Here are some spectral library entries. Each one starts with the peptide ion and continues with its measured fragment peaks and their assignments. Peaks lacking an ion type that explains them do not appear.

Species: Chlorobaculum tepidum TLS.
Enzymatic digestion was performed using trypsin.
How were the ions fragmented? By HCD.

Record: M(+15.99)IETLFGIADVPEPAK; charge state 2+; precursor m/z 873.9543
197.128|18 = b2-64, 201.123|10 = y2-17, 227.103|21 = int(PE), 233.131|71 = a2, 261.126|44 = b2, 297.192|14 = y3-18, 315.202|97 = y3, 326.171|21 = b3-64, 390.170|38 = b3, 473.207|37 = b4-18
491.217|21 = b4, 541.298|100 = y5, 640.366|32 = y6, 826.430|17 = y8, 996.534|41 = y10, 1143.605|47 = y11, 1256.677|15 = y12, 1357.734|14 = y13
Confidence in the match: confident